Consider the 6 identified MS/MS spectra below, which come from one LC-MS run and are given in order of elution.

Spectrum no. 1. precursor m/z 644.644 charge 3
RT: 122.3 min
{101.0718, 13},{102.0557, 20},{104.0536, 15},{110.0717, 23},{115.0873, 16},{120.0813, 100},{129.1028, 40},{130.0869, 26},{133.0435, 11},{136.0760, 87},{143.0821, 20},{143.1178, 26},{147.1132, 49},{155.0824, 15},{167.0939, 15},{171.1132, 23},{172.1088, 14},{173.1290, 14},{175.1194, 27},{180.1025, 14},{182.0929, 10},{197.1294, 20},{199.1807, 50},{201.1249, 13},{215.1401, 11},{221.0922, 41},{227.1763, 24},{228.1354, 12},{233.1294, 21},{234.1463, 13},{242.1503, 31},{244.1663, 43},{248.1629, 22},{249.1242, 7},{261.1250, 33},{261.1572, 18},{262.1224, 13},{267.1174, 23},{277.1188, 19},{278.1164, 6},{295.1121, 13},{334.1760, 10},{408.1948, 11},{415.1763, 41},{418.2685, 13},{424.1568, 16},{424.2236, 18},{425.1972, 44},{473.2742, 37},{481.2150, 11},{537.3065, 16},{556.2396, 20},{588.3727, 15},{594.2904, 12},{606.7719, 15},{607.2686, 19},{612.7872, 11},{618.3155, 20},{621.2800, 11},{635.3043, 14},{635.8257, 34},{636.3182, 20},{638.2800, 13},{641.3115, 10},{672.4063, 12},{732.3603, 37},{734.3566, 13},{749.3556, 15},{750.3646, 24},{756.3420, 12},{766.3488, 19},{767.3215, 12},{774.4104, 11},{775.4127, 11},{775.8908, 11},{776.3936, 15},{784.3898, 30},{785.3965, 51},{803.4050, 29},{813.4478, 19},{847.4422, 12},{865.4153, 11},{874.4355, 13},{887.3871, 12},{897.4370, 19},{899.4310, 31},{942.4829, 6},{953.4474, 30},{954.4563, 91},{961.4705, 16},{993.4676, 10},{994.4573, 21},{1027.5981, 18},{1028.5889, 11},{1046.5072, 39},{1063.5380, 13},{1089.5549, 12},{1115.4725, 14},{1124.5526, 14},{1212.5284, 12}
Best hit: YGIPYFETSAANGNNVSK
Reliability: near certain, 99%
Calculated mass: 1930.9061 Da
Backbone bonds with an ion: 10 of 17
Measured neutral mass: 1930.910 Da
Residues whose order the peaks leave open: Y1-G2, P4-Y5, F6-T8, G13-V16
Identified fragments: {"102.0557": "imm(E)", "120.0813": "imm(F)", "129.1028": "y1-H2O", "130.0869": "y1-NH3", "136.0760": "imm(Y)", "147.1132": "y1", "221.0922": "b2", "234.1463": "y2", "334.1760": "b3", "408.1948": "internal PYF", "594.2904": "b5", "618.3155": "y6", "638.2800": "internal PYFET", "732.3603": "y7", "785.3965": "y8-H2O", "803.4050": "y8", "874.4355": "y9", "953.4474": "b8-H2O", "961.4705": "y10"}

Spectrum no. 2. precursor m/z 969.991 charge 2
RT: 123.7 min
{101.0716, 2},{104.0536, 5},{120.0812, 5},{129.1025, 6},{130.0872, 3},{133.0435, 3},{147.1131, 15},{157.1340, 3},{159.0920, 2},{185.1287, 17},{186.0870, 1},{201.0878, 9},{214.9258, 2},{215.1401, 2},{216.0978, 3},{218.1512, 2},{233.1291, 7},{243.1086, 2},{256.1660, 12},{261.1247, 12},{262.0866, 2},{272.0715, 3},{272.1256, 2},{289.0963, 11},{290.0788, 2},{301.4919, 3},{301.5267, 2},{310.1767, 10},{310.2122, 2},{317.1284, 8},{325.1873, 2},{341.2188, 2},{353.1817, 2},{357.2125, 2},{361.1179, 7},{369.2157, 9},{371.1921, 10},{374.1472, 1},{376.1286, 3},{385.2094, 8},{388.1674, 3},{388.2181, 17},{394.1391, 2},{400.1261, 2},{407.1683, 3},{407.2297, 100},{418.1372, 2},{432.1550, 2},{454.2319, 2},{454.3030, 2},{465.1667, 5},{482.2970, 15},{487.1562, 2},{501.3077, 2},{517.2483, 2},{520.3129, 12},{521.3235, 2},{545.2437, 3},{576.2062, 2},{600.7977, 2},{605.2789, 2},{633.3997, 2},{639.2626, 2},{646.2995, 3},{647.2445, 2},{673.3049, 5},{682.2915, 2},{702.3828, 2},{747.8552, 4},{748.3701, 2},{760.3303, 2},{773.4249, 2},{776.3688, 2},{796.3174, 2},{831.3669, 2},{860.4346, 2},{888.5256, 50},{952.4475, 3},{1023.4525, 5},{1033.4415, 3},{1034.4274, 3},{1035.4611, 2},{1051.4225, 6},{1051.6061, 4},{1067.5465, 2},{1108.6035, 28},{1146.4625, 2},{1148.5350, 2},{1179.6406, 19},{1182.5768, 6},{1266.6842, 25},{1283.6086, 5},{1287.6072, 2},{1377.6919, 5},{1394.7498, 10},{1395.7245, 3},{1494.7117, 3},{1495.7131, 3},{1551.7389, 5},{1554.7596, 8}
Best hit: LAAEC[Carbamidomethyl]QSAGYPGTLIPYK
Reliability: very likely, 90%
Calculated mass: 1937.9557 Da
Backbone bonds with an ion: 13 of 17
Measured neutral mass: 1937.967 Da
Residues whose order the peaks leave open: L1-A2, G9-Y10, P11-T13
Identified fragments: {"101.0716": "imm(Q)", "129.1025": "y1-H2O", "130.0872": "y1-NH3", "133.0435": "imm(C(cam))", "147.1131": "y1", "157.1340": "a2", "185.1287": "b2", "201.0878": "internal AE", "215.1401": "internal TL", "216.0978": "internal QS", "233.1291": "internal YP-CO", "256.1660": "b3", "261.1247": "internal YP", "262.0866": "internal EC[Carbamidomethyl]-CO", "272.0715": "internal EC[Carbamidomethyl]-H2O", "272.1256": "internal AAE", "289.0963": "internal C[Carbamidomethyl]Q", "290.0788": "internal EC[Carbamidomethyl]", "310.1767": "y2", "357.2125": "a4", "361.1179": "internal AEC[Carbamidomethyl]", "369.2157": "internal PGTL", "376.1286": "internal C[Carbamidomethyl]QS", "385.2094": "b4", "400.1261": "internal EC[Carbamidomethyl]Q-H2O", "407.2297": "y3", "418.1372": "internal EC[Carbamidomethyl]Q", "432.1550": "internal AAEC[Carbamidomethyl]", "482.2970": "internal PGTLI", "517.2483": "a5", "520.3129": "y4", "545.2437": "b5", "633.3997": "y5", "673.3049": "b6", "760.3303": "b7", "831.3669": "b8", "888.5256": "y8", "1033.4415": "b10-H2O", "1034.4274": "b10-NH3", "1108.6035": "y10", "1179.6406": "y11", "1266.6842": "y12", "1377.6919": "y13-NH3", "1394.7498": "y13", "1554.7596": "y14"}

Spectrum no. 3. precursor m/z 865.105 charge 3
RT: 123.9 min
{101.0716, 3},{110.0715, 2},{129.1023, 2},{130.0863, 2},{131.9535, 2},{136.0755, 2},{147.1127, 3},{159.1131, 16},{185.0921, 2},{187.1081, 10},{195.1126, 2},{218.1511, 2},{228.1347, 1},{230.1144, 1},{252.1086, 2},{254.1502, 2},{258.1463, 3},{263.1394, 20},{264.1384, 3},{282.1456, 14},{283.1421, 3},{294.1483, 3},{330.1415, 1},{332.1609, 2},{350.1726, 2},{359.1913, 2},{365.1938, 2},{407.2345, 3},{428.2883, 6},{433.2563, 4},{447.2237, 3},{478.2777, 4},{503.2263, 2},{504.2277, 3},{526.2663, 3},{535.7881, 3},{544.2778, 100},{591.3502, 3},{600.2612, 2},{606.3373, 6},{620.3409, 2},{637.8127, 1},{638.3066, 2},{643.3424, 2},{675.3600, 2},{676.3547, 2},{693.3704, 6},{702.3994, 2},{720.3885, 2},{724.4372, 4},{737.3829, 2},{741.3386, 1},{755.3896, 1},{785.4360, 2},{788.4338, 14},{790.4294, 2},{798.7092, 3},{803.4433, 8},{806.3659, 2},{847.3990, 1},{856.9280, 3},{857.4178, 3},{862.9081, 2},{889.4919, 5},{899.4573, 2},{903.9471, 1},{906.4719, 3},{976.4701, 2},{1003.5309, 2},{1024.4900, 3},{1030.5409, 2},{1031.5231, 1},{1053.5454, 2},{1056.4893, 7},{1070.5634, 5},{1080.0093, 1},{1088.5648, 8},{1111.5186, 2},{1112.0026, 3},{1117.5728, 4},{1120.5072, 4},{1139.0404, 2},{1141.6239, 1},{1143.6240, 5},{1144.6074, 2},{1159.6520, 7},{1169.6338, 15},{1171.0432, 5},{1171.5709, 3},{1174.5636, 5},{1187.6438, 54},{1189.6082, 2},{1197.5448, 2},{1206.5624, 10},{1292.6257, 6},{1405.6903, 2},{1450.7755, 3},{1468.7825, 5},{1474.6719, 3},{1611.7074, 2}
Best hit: HNLLQSPVNSSDIASNQPANVLM[Oxidation]K
Reliability: near certain, 99%
Calculated mass: 2592.2966 Da
Backbone bonds with an ion: 17 of 23
Measured neutral mass: 2592.293 Da
Residues whose order the peaks leave open: H1-N2, S10-D12, N16-Q17, P18-A19, N20-V21
Identified fragments: {"101.0716": "imm(Q)", "110.0715": "imm(H)", "129.1023": "y1-H2O", "130.0863": "y1-NH3", "147.1127": "y1", "252.1086": "b2", "294.1483": "y2", "365.1938": "b3", "407.2345": "y3", "478.2777": "b4", "606.3373": "b5", "620.3409": "y5", "637.8127": "b12-H2O 2+", "638.3066": "b12-NH3 2+", "675.3600": "b6-H2O", "693.3704": "b6", "724.4372": "y7-CH4SO", "788.4338": "y7", "790.4294": "b7", "889.4919": "b8", "899.4573": "y8-NH3", "1003.5309": "b9", "1030.5409": "y9", "1117.5728": "y10", "1171.5709": "y11-NH3", "1292.6257": "b12", "1405.6903": "b13"}

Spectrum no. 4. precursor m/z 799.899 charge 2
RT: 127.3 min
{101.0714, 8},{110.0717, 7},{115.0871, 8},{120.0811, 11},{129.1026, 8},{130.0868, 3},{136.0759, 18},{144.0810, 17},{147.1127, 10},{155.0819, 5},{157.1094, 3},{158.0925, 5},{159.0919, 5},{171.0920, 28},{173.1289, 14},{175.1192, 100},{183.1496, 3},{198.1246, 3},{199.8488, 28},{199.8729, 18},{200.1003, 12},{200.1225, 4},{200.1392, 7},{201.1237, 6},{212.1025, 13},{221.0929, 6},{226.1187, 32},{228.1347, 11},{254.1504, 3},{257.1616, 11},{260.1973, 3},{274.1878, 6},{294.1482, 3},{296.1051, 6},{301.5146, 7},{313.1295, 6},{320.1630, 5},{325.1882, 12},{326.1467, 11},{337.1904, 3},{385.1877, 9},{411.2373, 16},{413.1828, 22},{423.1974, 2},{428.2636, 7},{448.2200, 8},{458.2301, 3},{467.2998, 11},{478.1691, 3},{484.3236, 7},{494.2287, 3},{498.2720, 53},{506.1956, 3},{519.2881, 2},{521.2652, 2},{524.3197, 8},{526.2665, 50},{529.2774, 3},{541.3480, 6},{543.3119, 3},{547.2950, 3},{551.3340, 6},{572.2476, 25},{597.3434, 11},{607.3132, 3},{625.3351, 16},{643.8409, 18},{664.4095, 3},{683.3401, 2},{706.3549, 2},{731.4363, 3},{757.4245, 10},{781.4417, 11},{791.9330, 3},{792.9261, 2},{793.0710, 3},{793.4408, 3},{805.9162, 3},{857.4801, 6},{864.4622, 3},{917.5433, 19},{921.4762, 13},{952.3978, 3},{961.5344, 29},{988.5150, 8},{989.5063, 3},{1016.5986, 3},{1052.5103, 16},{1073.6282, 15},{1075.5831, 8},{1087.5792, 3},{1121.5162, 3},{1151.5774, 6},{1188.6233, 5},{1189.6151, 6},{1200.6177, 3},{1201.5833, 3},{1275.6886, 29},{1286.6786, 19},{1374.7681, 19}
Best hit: YGVQVMGSGLLAEM[Oxidation]K
Reliability: very likely, 90%
Calculated mass: 1597.7844 Da
Backbone bonds with an ion: 11 of 14
Measured neutral mass: 1597.783 Da
Residues whose order the peaks leave open: Y1-G2, S8-L10
Identified fragments: {"101.0714": "imm(Q)", "129.1026": "y1-H2O", "130.0868": "y1-NH3", "136.0759": "imm(Y)", "147.1127": "y1", "221.0929": "b2", "294.1482": "y2", "320.1630": "b3", "423.1974": "y3", "448.2200": "b4", "494.2287": "y4", "529.2774": "b5-H2O", "543.3119": "y5-CH4SO", "547.2950": "b5", "607.3132": "y5", "857.4801": "y9-CH4SO", "864.4622": "y8", "921.4762": "y9", "988.5150": "y10-CH4SO", "1052.5103": "y10", "1087.5792": "b11-H2O", "1151.5774": "y11"}

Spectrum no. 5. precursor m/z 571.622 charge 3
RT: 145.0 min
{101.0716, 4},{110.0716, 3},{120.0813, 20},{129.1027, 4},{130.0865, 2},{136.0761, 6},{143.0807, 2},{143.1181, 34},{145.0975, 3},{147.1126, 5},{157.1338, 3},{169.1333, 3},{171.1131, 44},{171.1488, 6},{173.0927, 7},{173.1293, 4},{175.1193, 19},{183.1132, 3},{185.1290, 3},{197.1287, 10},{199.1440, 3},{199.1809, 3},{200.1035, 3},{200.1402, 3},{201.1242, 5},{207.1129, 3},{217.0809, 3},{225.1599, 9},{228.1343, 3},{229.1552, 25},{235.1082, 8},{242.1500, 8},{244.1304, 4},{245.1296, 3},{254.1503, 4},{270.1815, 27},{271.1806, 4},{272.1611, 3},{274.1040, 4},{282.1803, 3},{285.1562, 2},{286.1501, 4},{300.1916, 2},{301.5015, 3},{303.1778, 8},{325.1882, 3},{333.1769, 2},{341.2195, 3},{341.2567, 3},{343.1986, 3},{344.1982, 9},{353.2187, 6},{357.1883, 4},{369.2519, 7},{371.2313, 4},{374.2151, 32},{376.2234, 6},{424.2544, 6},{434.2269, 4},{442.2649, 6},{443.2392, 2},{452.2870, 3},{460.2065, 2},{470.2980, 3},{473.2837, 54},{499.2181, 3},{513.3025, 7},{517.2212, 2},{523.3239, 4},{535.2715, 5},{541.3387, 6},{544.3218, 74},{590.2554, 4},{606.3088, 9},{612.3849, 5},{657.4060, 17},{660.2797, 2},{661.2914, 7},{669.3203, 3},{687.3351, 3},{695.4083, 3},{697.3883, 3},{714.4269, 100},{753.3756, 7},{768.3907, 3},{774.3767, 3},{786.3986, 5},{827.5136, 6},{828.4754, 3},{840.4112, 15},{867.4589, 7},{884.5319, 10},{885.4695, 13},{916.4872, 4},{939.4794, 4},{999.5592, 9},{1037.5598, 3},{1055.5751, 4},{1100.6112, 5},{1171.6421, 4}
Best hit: DFQQAALVSFATTGEK
Reliability: very likely, 90%
Calculated mass: 1711.8417 Da
Backbone bonds with an ion: 10 of 15
Measured neutral mass: 1711.844 Da
Residues whose order the peaks leave open: D1-A5, G14-E15
Identified fragments: {"101.0716": "imm(Q)", "120.0813": "imm(F)", "129.1027": "y1-H2O", "130.0865": "y1-NH3", "147.1126": "y1", "235.1082": "a2", "333.1769": "y3", "434.2269": "y4", "535.2715": "y5", "590.2554": "b5", "606.3088": "y6", "661.2914": "b6", "753.3756": "y7", "774.3767": "b7", "840.4112": "y8", "939.4794": "y9"}

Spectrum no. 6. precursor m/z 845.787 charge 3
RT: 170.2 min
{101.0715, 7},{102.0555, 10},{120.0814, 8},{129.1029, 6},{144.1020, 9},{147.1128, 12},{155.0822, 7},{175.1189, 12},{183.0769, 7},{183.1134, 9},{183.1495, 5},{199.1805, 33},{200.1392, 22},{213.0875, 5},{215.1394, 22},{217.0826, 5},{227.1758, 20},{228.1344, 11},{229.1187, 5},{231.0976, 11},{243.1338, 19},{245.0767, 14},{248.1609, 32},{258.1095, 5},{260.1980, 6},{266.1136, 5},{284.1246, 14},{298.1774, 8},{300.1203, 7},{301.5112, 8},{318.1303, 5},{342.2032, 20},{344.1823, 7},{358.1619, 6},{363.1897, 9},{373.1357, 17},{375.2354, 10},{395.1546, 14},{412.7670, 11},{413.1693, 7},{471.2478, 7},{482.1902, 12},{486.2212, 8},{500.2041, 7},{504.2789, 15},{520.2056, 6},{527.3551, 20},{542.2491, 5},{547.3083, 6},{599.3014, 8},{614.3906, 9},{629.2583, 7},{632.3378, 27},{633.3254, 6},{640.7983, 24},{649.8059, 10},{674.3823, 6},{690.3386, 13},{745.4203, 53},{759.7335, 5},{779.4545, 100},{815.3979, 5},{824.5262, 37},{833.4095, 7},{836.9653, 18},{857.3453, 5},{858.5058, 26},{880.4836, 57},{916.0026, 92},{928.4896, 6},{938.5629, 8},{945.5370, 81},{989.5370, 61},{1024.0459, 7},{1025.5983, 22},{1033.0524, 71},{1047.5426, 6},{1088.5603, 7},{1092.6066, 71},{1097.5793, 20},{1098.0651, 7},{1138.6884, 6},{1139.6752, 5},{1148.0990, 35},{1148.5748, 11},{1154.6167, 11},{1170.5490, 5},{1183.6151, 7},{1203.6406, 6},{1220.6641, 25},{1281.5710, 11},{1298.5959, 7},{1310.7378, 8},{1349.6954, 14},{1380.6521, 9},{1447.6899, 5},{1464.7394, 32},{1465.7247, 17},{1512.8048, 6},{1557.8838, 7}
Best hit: QVTLGAFGHEEEVISNPLSPAVIK
Reliability: very likely, 90%
Calculated mass: 2534.3381 Da
Backbone bonds with an ion: 11 of 23
Measured neutral mass: 2534.339 Da
Residues whose order the peaks leave open: Q1-V2, T3-L4, G5-E12, P17-L18, P20-V22
Identified fragments: {"101.0715": "a1", "102.0555": "imm(E)", "120.0814": "imm(F)", "129.1029": "y1-H2O", "147.1128": "y1", "200.1392": "a2", "228.1344": "b2", "260.1980": "y2", "412.7670": "y8 2+", "527.3551": "y5", "614.3906": "y6", "640.7983": "b12-H2O 2+", "649.8059": "b12 2+", "690.3386": "b13-H2O 2+", "824.5262": "y8", "938.5629": "y9", "1025.5983": "y10", "1047.5426": "y20 2+", "1138.6884": "y11", "1154.6167": "y22 2+", "1281.5710": "b12-NH3", "1298.5959": "b12", "1380.6521": "b13-NH3"}
Apparently also in the isolation window: LLDEQFSILQETVR, charge 2, m/z 845.96; its peaks: y1 175.1189, b2 227.1758, b3 342.2032, y3 375.2354, b4 471.2478, y4 504.2789, b5 599.3014, y5 632.3378, y6 745.4203, b7 833.4095, y7 858.5058, y8 945.5370, y9 1092.6066, y10 1220.6641, y12 1464.7394

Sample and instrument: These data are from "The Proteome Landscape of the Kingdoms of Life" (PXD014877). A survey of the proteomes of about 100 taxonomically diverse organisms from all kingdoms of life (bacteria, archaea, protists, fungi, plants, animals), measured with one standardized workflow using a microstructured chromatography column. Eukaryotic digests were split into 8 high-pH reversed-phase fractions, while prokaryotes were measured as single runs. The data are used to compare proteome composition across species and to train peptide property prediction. Sample details: organism: Gallus gallus; fraction: high-pH fraction 7. Enzymatic digestion was performed using trypsin. Which instrument and fragmentation? Q Exactive and HCD.